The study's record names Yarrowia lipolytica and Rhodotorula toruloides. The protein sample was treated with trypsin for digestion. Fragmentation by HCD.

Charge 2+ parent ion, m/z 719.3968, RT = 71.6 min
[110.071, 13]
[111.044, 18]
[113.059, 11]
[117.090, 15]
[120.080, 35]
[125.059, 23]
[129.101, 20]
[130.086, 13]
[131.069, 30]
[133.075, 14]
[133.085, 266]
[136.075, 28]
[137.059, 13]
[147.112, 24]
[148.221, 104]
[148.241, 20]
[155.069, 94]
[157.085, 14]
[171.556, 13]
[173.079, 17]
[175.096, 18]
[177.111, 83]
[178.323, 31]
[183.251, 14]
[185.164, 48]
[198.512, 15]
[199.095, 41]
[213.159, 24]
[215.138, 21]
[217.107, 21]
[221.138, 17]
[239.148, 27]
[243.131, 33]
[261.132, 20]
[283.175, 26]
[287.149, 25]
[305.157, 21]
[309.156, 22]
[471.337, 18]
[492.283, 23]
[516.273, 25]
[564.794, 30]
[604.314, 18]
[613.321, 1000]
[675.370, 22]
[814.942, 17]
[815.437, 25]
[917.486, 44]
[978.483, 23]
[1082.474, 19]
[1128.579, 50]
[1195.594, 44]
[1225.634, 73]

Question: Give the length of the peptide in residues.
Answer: Peptide length = 13 residues.

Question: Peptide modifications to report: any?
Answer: No modifications to list.

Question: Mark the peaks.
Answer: 147.112 y1 | 492.283 y4 | 917.486 y8 | 516.273 y9²⁺ | 1128.579 y10 | 564.794 y10²⁺ | 1225.634 y11 | 613.321 y11²⁺ | 213.159 b2 | 129.101 y1-H2O | 130.086 y1-NH3 | 604.314 y11-H2O²⁺ | 185.164 a2 | 309.156 int(PPN) | 120.080 immonium F

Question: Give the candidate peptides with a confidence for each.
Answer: VLPPNPAWAPFTK (confident, 99%)